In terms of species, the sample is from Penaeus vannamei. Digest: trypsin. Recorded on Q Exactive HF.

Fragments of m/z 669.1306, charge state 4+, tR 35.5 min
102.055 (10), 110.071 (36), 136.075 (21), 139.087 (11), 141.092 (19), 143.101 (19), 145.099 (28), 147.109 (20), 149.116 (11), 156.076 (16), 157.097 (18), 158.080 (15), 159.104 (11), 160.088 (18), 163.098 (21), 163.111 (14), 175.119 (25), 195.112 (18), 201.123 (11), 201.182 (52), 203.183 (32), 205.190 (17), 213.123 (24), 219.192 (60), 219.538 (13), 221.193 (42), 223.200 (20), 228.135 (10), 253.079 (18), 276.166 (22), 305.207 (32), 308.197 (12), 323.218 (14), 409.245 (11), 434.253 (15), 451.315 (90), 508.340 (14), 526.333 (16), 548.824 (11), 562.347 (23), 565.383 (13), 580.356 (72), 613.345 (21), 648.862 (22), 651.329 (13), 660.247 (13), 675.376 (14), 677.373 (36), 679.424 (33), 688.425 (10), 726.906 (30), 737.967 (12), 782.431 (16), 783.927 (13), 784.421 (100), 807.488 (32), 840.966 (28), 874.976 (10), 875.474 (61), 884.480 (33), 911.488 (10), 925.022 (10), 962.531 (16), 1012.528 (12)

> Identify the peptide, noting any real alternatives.
[iTRAQ8plex]-ETK[iTRAQ8plex]EEAGVDLSVGAVEK[iTRAQ8plex] (secure, 99%)

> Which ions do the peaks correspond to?
- y1, 451.315
- y2, 580.356
- y3, 679.424
- y5, 807.488
- b1, 434.253
- b4 2+, 548.824
- b5 2+, 613.345
- b6 2+, 648.862
- b7 2+, 677.373
- b8 2+, 726.906
- b9 2+, 784.421
- b10 2+, 840.966
- b11 2+, 884.480
- b13 2+, 962.531
- y2-H2O, 562.347
- b11-H2O 2+, 875.474
- int GV, 157.097
- int LS, 201.123
- int AGV, 228.135
- E immonium, 102.055

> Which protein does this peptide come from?
Oxidized purine nucleoside triphosphate hydrolase (C7M84_005766, A0A3R7N2Q9), residues 43 to 59.

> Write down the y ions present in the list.
y1, y2, y3 and y5.

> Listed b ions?
b1, b4, b5, b6, b7, b8, b9, b10, b11 and b13.